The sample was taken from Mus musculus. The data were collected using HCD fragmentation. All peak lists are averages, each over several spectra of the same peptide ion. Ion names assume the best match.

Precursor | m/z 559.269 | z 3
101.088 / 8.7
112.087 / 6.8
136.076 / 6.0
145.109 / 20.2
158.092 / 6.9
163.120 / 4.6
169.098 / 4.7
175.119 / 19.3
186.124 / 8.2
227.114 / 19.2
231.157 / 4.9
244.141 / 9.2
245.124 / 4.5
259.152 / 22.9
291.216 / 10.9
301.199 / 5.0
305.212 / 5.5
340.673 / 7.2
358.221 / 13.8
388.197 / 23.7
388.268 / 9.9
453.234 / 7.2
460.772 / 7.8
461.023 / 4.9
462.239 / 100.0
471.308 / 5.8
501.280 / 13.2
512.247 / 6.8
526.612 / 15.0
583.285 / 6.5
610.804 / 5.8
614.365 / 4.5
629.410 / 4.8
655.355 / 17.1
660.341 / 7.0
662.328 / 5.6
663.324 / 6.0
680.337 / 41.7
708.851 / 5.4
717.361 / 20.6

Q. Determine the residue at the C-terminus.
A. Arginine (R).

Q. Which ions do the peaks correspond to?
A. imm. R-NH3 112.09, imm. Y 136.08, tag ion 145.11, y1-NH3 158.09, internal-PA 169.10, y1 175.12, a1 231.16, y2-H2O 244.14, y2-NH3 245.12, b1 259.15, y6 2+ 340.67, b2 358.22, y8-H2O 2+ 453.23, y8 2+ 462.24, b3 471.31, y4 512.25, parent-H3PO4 3+ 526.61, y5 583.29, y11-H3PO4 2+ 610.80, b5-H3PO4 655.36, y12-H3PO4 2+ 660.34, y6-H2O 662.33, y6 680.34

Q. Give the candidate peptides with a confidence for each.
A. (+144.10)-NVLS(+79.97)DSRPASYSR (fairly high, 85%); alternatively (+144.10)-NVLSDS(+79.97)RPASYSR (very low, 10%)
Localization is not certain.

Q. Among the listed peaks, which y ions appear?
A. y1, y4, y5, y6 and y8.